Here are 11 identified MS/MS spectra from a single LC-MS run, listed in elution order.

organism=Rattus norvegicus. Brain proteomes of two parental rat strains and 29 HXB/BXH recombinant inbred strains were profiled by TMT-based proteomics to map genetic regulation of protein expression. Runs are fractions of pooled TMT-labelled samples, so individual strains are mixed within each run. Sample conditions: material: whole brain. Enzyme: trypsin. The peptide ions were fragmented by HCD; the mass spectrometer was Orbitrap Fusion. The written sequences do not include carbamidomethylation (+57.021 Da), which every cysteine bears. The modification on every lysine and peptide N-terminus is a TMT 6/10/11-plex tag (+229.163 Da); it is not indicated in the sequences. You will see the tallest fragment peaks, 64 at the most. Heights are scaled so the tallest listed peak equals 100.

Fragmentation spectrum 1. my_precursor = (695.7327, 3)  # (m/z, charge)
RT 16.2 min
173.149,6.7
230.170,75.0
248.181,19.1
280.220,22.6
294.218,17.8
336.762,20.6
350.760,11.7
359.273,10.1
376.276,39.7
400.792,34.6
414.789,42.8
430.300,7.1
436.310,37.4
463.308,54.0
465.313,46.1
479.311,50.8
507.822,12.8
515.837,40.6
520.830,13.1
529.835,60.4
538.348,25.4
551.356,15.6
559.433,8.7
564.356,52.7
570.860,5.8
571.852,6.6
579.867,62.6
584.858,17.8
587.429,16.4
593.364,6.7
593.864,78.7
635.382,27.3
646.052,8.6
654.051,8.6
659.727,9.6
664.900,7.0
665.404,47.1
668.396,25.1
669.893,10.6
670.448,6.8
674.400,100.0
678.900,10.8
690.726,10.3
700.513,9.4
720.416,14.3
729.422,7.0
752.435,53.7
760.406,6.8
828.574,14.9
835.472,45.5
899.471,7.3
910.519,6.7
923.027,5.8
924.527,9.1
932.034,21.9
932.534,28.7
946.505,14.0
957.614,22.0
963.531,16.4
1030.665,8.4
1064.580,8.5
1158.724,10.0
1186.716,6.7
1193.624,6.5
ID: KLQETQM[+15.9949]STTSK
Estimated probability: 99%
Chemical formula: C80[13C]12H160N19[15N]3O29S | Mass error: +0.3 ppm | Neutral mass: 2084.176 Da | Residues whose order the peaks leave open: none
Ion assignments: [(674.400, "precursor-64^3+"), (593.864, "b6^2+"), (230.170, "cleaved tag"), (529.835, "b5^2+"), (463.308, "y2"), (752.435, "y5"), (564.356, "y3"), (479.311, "b4^2+"), (665.404, "y4"), (835.472, "y6-64"), (414.789, "b3^2+"), (376.276, "y1"), (957.614, "b4"), (294.218, "b1^2+"), (584.858, "b6-18^2+"), (963.531, "y7-64"), (587.429, "b1"), (828.574, "b3"), (520.830, "b5-18^2+"), (350.760, "b2^2+"), (1158.724, "a6"), (700.513, "b2"), (559.433, "a1"), (1064.580, "y8-64"), (899.471, "y6"), (1186.716, "b6"), (1193.624, "y9-64")]

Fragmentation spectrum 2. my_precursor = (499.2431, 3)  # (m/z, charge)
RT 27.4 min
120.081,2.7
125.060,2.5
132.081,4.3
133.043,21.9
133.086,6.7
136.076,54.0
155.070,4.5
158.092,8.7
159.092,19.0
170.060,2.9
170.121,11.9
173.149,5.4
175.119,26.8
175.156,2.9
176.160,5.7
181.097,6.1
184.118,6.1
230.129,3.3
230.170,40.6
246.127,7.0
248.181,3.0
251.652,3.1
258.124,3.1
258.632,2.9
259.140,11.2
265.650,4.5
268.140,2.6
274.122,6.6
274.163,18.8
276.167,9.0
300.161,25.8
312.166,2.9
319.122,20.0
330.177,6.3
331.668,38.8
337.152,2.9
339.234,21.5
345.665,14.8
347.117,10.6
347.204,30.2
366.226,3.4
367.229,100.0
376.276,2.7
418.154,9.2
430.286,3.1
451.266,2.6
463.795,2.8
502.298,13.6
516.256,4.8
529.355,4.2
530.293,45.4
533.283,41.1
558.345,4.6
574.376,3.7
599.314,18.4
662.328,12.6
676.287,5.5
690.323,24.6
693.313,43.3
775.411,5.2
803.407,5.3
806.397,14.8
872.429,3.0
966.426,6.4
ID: HYCLCWATR
Estimated probability: 99%
Chemical formula: C63[13C]4H99N18[15N]O16S2 | Mass error: +0.8 ppm | Neutral mass: 1494.707 Da | Residues whose order the peaks leave open: none
Ion assignments: [(367.229, "b1"), (136.076, "imm Y"), (530.293, "b2"), (693.313, "y5"), (533.283, "y4"), (230.170, "cleaved tag"), (347.204, "y3"), (175.119, "y1"), (690.323, "b3"), (133.043, "imm C(cam)"), (339.234, "a1"), (319.122, "internal CW-28"), (159.092, "imm W"), (345.665, "b3^2+"), (806.397, "y6"), (502.298, "a2"), (662.328, "a3"), (259.140, "y2-17"), (347.117, "internal CW"), (418.154, "internal CWA"), (276.167, "y2"), (158.092, "y1-17"), (246.127, "internal CL-28"), (274.122, "internal CL"), (966.426, "y7"), (330.177, "y3-17"), (184.118, "b1^2+"), (676.287, "y5-17"), (803.407, "b4"), (775.411, "a4"), (516.256, "y4-17"), (265.650, "b2^2+"), (230.129, "internal WA-28"), (258.124, "internal WA"), (258.632, "y4-17^2+")]

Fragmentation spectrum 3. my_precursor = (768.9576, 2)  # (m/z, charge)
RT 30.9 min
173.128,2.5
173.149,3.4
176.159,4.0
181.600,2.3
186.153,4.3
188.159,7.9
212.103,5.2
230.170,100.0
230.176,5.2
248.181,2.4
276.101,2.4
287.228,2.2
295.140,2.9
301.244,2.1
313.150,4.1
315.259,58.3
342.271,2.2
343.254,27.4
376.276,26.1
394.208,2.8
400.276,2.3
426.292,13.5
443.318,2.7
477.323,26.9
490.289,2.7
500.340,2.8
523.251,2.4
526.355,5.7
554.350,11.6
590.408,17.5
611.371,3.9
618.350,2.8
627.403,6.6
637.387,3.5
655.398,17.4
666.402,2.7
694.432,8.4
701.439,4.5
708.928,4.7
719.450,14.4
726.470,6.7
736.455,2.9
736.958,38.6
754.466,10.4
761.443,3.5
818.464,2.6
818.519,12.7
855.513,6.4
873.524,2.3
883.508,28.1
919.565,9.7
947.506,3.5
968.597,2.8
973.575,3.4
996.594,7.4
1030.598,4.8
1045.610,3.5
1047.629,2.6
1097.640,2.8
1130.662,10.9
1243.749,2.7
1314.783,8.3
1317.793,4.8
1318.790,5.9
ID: IM[+15.9949]QTVEITK
Estimated probability: 99%
Chemical formula: C62[13C]8H123N13[15N]2O20S | Mass error: +0.5 ppm | Neutral mass: 1535.901 Da | Residues whose order the peaks leave open: none
Ion assignments: [(230.170, "cleaved tag"), (315.259, "a1"), (736.958, "precursor-64^2+"), (883.508, "b6-64"), (343.254, "b1"), (477.323, "y2"), (376.276, "y1"), (590.408, "y3"), (655.398, "b4-64"), (719.450, "y4"), (426.292, "b2-64"), (818.519, "y5"), (554.350, "b3-64"), (1130.662, "y8-64"), (754.466, "b5-64"), (919.565, "y6"), (996.594, "b7-64"), (1030.598, "y7-17"), (701.439, "y4-18"), (947.506, "b6"), (1097.640, "b8-64"), (618.350, "b3"), (490.289, "b2"), (818.464, "b5"), (1047.629, "y7")]

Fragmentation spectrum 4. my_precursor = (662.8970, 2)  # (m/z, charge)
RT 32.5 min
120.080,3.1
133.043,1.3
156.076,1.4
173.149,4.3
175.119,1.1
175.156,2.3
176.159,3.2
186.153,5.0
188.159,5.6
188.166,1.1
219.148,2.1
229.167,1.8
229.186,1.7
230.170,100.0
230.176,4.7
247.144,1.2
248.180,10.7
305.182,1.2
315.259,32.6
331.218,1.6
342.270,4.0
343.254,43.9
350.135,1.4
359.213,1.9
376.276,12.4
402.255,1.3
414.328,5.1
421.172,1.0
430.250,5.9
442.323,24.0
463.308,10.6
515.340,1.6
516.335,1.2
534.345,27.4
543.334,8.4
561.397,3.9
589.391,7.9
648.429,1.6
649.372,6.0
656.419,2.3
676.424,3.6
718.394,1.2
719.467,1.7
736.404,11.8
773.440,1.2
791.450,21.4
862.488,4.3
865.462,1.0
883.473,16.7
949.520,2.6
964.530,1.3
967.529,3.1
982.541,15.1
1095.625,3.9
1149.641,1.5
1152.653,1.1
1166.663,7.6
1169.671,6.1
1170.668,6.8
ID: IVFSDASK
Estimated probability: 99%
Chemical formula: C55[13C]8H103N11[15N]2O17 | Mass error: -0.7 ppm | Neutral mass: 1323.779 Da | Residues whose order the peaks leave open: none
Ion assignments: [(230.170, "cleaved tag"), (343.254, "b1"), (315.259, "a1"), (534.345, "y3"), (442.323, "b2"), (791.450, "b5"), (883.473, "y6"), (982.541, "y7"), (376.276, "y1"), (736.404, "y5"), (463.308, "y2"), (589.391, "b3"), (649.372, "y4"), (414.328, "a2"), (862.488, "b6"), (561.397, "a3"), (676.424, "b4"), (120.080, "imm F"), (949.520, "b7"), (219.148, "internal VF-28"), (648.429, "a4"), (350.135, "internal FSD"), (964.530, "y7-18"), (773.440, "b5-18"), (247.144, "internal VF"), (516.335, "y3-18"), (718.394, "y5-18"), (865.462, "y6-18"), (421.172, "internal FSDA")]

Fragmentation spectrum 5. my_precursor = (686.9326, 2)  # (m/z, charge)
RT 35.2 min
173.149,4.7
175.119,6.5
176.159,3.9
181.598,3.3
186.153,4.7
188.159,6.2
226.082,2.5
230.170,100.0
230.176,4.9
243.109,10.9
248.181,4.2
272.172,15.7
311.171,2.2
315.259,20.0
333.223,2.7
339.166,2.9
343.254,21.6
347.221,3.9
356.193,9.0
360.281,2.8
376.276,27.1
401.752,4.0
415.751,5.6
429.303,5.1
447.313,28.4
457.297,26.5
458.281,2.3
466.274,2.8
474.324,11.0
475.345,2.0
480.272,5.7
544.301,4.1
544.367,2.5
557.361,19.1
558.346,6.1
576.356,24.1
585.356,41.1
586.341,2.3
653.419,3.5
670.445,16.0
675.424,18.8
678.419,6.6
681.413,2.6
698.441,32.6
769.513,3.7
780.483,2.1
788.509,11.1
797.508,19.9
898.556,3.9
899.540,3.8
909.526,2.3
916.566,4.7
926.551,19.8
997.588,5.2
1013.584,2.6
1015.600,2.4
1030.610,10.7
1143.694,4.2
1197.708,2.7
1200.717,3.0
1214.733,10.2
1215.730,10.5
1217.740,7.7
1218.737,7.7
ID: LNQLVEAK
Estimated probability: 99%
Chemical formula: C56[13C]8H111N13[15N]2O17 | Mass error: +1.1 ppm | Neutral mass: 1371.851 Da | Residues whose order the peaks leave open: none
Ion assignments: [(230.170, "cleaved tag"), (585.356, "b3"), (698.441, "b4"), (447.313, "y2"), (376.276, "y1"), (457.297, "b2"), (576.356, "y3"), (343.254, "b1"), (315.259, "a1"), (797.508, "b5"), (926.551, "b6"), (557.361, "a3"), (675.424, "y4"), (670.445, "a4"), (788.509, "y5"), (243.109, "internal NQ"), (1030.610, "y7"), (356.193, "internal NQL"), (678.419, "precursor-17^2+"), (558.346, "y3-18"), (997.588, "b7"), (429.303, "a2"), (916.566, "y6"), (898.556, "y6-18"), (899.540, "y6-17"), (769.513, "a5"), (1013.584, "y7-17"), (681.413, "b4-17"), (909.526, "b6-17"), (780.483, "b5-17")]

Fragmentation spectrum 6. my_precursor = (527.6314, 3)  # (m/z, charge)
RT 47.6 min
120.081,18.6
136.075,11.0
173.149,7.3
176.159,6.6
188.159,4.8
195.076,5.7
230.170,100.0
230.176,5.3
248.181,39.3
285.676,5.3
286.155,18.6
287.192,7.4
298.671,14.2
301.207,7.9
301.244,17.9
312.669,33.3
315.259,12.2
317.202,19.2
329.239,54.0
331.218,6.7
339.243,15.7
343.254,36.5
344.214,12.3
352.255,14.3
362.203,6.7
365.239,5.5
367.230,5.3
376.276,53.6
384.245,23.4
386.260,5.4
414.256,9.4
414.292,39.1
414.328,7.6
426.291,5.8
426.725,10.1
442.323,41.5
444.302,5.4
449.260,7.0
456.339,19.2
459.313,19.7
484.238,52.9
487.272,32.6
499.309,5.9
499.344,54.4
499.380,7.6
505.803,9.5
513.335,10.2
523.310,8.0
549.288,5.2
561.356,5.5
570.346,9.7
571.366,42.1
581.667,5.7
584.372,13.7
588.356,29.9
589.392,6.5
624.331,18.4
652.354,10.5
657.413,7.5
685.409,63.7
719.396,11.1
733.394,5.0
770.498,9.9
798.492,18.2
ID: ILDNLMEM[+15.9949]K
Estimated probability: 99%
Chemical formula: C63[13C]8H123N13[15N]2O20S2 | Mass error: +0.3 ppm | Neutral mass: 1579.872 Da | Residues whose order the peaks leave open: none
Ion assignments: [(230.170, "cleaved tag"), (685.409, "b4"), (376.276, "y1"), (571.366, "b3"), (343.254, "b1"), (588.356, "y3-64"), (459.313, "y2-64"), (456.339, "b2"), (798.492, "b5"), (315.259, "a1"), (719.396, "y4-64"), (652.354, "y3"), (770.498, "a5"), (523.310, "y2"), (657.413, "a4")]

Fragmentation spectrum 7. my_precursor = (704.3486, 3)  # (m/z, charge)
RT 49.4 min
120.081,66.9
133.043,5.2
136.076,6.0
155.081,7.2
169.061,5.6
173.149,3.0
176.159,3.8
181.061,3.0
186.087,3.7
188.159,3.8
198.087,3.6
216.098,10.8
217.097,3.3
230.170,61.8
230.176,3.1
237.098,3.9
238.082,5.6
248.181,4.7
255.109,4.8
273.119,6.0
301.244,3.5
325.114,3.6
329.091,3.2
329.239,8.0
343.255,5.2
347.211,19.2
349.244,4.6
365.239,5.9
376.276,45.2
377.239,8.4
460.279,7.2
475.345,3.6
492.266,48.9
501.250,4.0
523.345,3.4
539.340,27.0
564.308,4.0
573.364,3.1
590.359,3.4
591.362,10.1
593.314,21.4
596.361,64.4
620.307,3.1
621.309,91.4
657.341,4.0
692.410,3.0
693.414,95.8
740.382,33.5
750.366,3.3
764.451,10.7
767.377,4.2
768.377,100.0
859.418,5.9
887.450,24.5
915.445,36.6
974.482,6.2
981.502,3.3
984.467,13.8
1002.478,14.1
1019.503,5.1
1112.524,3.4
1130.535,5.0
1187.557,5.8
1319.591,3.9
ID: FDEFFSQGCAPGYK
Estimated probability: 99%
Chemical formula: C92[13C]8H141N19[15N]2O27S | Mass error: +0.2 ppm | Neutral mass: 2110.024 Da | Residues whose order the peaks leave open: none
Ion assignments: [(768.377, "b4"), (693.414, "y4"), (621.309, "b3"), (120.081, "imm F"), (596.361, "y3"), (230.170, "cleaved tag"), (492.266, "b2"), (376.276, "y1"), (915.445, "b5"), (740.382, "a4"), (539.340, "y2"), (887.450, "a5"), (593.314, "a3"), (347.211, "y4^2+"), (1002.478, "b6"), (984.467, "b6-18"), (216.098, "internal SQ"), (764.451, "y5"), (377.239, "b1"), (155.081, "internal PG"), (974.482, "a6"), (136.076, "imm Y"), (273.119, "internal SQG"), (1187.557, "b8"), (133.043, "imm C(cam)"), (1130.535, "b7"), (255.109, "internal SQG-18"), (349.244, "a1"), (186.087, "internal QG"), (198.087, "internal SQ-18"), (1112.524, "b7-18"), (750.366, "b4-18"), (981.502, "y7")]

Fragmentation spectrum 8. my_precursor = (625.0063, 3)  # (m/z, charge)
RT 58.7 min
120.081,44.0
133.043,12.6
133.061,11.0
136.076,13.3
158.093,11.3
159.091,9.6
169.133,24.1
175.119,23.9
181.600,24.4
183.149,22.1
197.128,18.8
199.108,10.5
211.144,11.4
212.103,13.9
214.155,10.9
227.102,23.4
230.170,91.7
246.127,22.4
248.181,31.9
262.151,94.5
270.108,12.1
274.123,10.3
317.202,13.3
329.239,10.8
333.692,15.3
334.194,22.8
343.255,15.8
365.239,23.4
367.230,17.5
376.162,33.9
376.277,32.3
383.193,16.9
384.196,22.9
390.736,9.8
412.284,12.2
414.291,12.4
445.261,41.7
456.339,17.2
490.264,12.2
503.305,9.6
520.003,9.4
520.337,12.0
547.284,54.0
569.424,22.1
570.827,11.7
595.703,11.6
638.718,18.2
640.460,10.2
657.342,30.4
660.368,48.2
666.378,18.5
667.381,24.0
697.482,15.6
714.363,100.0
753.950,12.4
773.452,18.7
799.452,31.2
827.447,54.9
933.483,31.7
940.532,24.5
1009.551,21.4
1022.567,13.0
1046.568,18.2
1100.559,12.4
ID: SQPDGILCILGIDSR
Estimated probability: 99%
Chemical formula: C77[13C]4H138N21[15N]O26S | Mass error: -0.4 ppm | Neutral mass: 1871.997 Da | Residues whose order the peaks leave open: P3-D4, I12-D13
Ion assignments: [(714.363, "b5"), (262.151, "y2"), (230.170, "cleaved tag"), (827.447, "b6"), (547.284, "y5"), (660.368, "y6"), (445.261, "b2"), (933.483, "y8"), (799.452, "a6"), (657.342, "b4"), (940.532, "b7"), (175.119, "y1"), (773.452, "y7"), (1046.568, "y9"), (383.193, "internal PDGI"), (317.202, "b1"), (133.043, "imm C(cam)"), (1100.559, "b8"), (490.264, "y4"), (270.108, "internal PDG"), (158.093, "y1-17")]

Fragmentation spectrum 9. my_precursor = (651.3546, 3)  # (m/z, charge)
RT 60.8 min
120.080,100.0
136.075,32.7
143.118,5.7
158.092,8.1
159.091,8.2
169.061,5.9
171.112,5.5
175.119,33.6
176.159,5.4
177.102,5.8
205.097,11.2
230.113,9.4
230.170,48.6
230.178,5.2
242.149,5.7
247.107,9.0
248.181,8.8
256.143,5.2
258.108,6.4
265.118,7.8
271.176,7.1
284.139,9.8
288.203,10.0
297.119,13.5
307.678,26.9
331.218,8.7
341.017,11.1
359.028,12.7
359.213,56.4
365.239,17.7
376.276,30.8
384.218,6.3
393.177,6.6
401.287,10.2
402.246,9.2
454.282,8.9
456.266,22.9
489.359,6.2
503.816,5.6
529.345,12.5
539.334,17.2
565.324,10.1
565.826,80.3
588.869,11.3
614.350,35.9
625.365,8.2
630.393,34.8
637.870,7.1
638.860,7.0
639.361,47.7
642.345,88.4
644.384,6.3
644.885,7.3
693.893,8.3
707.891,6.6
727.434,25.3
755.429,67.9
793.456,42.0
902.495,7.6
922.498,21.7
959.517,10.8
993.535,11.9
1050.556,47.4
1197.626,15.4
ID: EPWLFGAEYTQLIR
Estimated probability: 99%
Chemical formula: C90[13C]4H139N20[15N]O24 | Mass error: +0.7 ppm | Neutral mass: 1951.042 Da | Residues whose order the peaks leave open: none
Ion assignments: [(120.080, "imm F"), (642.345, "b3"), (755.429, "b4"), (359.213, "b1"), (230.170, "cleaved tag"), (1050.556, "y9"), (793.456, "y6"), (614.350, "a3"), (630.393, "y5"), (175.119, "y1"), (136.075, "imm Y"), (727.434, "a4"), (456.266, "b2"), (922.498, "y7"), (1197.626, "y10"), (529.345, "y4"), (993.535, "y8"), (205.097, "internal FG"), (959.517, "b6"), (401.287, "y3"), (288.203, "y2"), (284.139, "internal PW"), (230.113, "internal TQ"), (247.107, "internal YT-18"), (331.218, "a1"), (159.091, "imm W"), (158.092, "y1-17"), (265.118, "internal YT"), (902.495, "b5"), (271.176, "y2-17"), (393.177, "internal YTQ"), (258.108, "internal GAE"), (177.102, "internal FG-28"), (242.149, "internal QL"), (256.143, "internal PW-28")]

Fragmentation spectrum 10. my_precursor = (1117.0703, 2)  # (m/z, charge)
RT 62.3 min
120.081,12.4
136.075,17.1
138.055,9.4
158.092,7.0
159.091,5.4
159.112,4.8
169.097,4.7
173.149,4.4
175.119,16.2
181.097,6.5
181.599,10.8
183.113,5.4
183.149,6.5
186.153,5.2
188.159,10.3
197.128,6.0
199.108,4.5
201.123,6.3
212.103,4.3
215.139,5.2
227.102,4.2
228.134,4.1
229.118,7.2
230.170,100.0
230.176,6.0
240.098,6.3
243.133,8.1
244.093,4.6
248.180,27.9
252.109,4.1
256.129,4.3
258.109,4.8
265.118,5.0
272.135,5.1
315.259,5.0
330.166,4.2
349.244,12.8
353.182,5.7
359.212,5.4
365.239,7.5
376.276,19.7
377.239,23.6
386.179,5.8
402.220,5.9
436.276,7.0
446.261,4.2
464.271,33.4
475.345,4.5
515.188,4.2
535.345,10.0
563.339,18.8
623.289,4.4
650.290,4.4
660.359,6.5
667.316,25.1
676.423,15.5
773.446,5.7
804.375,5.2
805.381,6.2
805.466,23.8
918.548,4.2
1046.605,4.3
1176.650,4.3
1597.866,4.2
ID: FSVLELQEYLDTYNNR
Estimated probability: 99%
Chemical formula: C98[13C]4H154N23[15N]O32 | Mass error: -0.2 ppm | Neutral mass: 2232.126 Da | Residues whose order the peaks leave open: E8-D11, T12-N15
Ion assignments: [(230.170, "cleaved tag"), (464.271, "b2"), (667.316, "y5"), (805.466, "b5"), (377.239, "b1"), (563.339, "b3"), (136.075, "imm Y"), (175.119, "y1"), (676.423, "b4"), (349.244, "a1"), (120.081, "imm F"), (535.345, "a3"), (158.092, "y1-17"), (436.276, "a2"), (386.179, "y3-17"), (272.135, "y2-17"), (650.290, "y5-17"), (1046.605, "b7"), (330.166, "internal LDT"), (918.548, "b6"), (446.261, "b2-18")]

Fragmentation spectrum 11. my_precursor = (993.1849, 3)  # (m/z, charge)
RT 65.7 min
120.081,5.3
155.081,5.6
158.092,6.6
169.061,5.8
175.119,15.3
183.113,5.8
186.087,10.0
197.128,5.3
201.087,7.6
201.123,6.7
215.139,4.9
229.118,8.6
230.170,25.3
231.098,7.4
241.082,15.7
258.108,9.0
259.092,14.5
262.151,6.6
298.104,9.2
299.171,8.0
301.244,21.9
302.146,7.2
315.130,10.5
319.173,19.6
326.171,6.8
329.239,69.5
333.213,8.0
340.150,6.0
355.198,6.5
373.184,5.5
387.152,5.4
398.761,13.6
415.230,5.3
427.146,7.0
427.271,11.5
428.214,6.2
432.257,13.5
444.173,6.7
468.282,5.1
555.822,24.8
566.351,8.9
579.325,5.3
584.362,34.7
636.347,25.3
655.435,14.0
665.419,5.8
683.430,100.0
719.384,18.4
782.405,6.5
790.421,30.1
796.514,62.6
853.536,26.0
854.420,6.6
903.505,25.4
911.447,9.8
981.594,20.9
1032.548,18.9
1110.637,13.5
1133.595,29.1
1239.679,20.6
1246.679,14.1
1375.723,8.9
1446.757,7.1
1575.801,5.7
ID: VPGTVLGQEEVEAELTELAM[+15.9949]GFLGSR
Estimated probability: 99%
Chemical formula: C127[13C]4H214N31[15N]O44S | Mass error: +0.4 ppm | Neutral mass: 2976.533 Da | Residues whose order the peaks leave open: P2-T4, V11-L18, A19-M20
Ion assignments: [(683.430, "b5"), (329.239, "b1"), (796.514, "b6"), (584.362, "b4"), (790.421, "y8-64"), (1133.595, "y11-64"), (853.536, "b7"), (903.505, "y9-64"), (230.170, "cleaved tag"), (636.347, "y6"), (301.244, "a1"), (981.594, "b8"), (1239.679, "b10"), (319.173, "y3"), (1032.548, "y10-64"), (719.384, "y7-64"), (241.082, "internal EE-18"), (175.119, "y1"), (259.092, "internal EE"), (1246.679, "y12-64"), (655.435, "a5"), (432.257, "y4"), (1110.637, "b9"), (315.130, "internal GQE"), (186.087, "internal GQ"), (258.108, "internal QE"), (1375.723, "y13-64"), (566.351, "b4-18"), (229.118, "internal EV"), (299.171, "internal LGQ"), (201.087, "internal EA"), (231.098, "internal TE"), (302.146, "y3-17"), (1446.757, "y14-64"), (444.173, "internal GQEE"), (201.123, "internal TV"), (158.092, "y1-17"), (854.420, "y8"), (262.151, "y2"), (355.198, "internal PGTV"), (428.214, "internal LGQE"), (183.113, "internal TV-18"), (665.419, "b5-18"), (1575.801, "y15-64"), (155.081, "internal PG"), (387.152, "internal QEE"), (415.230, "y4-17"), (120.081, "imm F"), (197.128, "internal LT-18"), (579.325, "y5"), (468.282, "internal PGTVL"), (215.139, "internal LT")]